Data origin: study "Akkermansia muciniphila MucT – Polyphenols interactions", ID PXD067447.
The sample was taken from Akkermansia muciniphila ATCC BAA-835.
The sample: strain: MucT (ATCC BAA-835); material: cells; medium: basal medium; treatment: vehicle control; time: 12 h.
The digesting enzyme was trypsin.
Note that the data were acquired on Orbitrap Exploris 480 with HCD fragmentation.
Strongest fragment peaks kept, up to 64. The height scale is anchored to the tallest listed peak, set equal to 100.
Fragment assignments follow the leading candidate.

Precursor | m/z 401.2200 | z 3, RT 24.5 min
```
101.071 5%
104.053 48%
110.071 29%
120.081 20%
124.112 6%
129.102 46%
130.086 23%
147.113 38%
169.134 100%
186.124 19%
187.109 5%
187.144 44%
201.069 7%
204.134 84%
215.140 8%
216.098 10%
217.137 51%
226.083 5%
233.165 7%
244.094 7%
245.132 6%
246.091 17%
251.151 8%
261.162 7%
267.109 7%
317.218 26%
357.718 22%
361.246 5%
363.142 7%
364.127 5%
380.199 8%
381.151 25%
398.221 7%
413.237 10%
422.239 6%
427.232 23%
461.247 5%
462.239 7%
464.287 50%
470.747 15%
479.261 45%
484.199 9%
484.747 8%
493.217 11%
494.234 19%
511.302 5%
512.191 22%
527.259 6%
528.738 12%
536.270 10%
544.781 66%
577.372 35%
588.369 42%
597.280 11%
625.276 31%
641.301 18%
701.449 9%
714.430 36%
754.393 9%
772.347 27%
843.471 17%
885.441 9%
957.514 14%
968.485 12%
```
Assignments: {"y1 +K": 147.113, "y2 +G": 204.134, "y3 +I": 317.218, "y4 +F": 464.287, "y5 +I": 577.372, "y6 +H": 714.430, "y6^2": 357.718, "y7 +E": 843.471, "y7^2": 422.239, "y8 +N": 957.514, "y8^2": 479.261, "y9^2 +M": 544.781, "b2 +LM": 245.132, "b5 +NEH": 625.276, "y1-H2O": 129.102, "y1-NH3": 130.086, "y2-H2O": 186.124, "y2-NH3": 187.109, "y7-H2O^2": 413.237, "y8-NH3^2": 470.747, "y9-NH3^2": 536.270, "a2": 217.137, "a5": 597.280, "int. NE-CO": 216.098, "int. NE-H2O": 226.083, "int. IF-CO": 233.165, "int. NE": 244.094, "int. MN": 246.091, "int. HI": 251.151, "int. IF": 261.162, "int. EH": 267.109, "int. NEH-H2O": 363.142, "int. NEH": 381.151, "int. HIF": 398.221, "int. NEHI": 494.234, "int. HIFI": 511.302, "int. MNEH": 512.191, "int. EHIF": 527.259, "immonium M": 104.053, "immonium H": 110.071, "immonium F": 120.081}
Likeliest peptide: LMNEHIFIGK
Conf.: confident, 99%
Next best: none
Modifications: none
Elemental formula: C55H88N14O14S
Calculated monoisotopic mass: 1200.6325 Da
Precursor mass error: +4.7 ppm
Share of listed intensity explained: 70%
Backbone bonds with an ion: 9 of 9
Protein's organism: Akkermansia muciniphila
Observed mass: 1200.638 Da
Order not fixed by the main ion series: none